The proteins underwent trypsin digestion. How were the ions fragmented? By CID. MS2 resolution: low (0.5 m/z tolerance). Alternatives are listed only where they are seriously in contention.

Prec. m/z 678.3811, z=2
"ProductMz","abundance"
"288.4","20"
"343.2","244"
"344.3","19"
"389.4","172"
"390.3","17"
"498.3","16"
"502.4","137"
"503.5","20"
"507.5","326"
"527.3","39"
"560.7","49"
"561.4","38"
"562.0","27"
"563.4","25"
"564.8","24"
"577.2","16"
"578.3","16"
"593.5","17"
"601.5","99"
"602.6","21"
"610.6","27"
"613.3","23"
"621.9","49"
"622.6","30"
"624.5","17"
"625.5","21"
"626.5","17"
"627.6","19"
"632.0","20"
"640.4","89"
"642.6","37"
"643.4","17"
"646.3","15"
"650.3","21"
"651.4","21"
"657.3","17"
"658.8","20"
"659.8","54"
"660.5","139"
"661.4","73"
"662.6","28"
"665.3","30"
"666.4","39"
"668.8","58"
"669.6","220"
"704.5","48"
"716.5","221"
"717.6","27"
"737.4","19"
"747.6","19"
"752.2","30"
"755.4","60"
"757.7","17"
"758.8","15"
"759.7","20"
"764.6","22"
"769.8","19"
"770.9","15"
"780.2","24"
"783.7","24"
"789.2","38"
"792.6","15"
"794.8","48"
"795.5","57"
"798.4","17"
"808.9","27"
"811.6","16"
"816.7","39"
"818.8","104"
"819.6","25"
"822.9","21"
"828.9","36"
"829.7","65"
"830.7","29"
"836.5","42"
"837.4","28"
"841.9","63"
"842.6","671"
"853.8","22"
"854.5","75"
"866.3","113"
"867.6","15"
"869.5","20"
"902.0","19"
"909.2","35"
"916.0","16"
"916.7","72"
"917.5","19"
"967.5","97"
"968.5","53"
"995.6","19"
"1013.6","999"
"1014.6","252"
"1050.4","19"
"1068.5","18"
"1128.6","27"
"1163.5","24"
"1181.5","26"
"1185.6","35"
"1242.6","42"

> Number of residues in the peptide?
13 residues.

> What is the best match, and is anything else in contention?
1. IGGDPSLDVITIR, 99%

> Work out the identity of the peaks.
{"288.4": "y2", "389.4": "y3", "502.4": "y4", "601.5": "y5", "716.5": "y6", "916.7": "y8", "1013.6": "y9", "507.5": "y9^2+", "1128.6": "y10", "1242.6": "y12", "621.9": "y12^2+", "343.2": "b4", "527.3": "b6", "640.4": "b7", "755.4": "b8", "854.5": "b9", "967.5": "b10", "836.5": "b9-H2O", "669.6": "prec-H2O^2+", "390.3": "y3 M+1", "503.5": "y4 M+1", "602.6": "y5 M+1", "717.6": "y6 M+1", "837.4": "b9-H2O M+1", "917.5": "y8 M+1", "968.5": "b10 M+1", "1014.6": "y9 M+1"}

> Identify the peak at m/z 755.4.
m/z 755.4, ion b8, the first 8 residues (IGGDPSLD), charge 1+.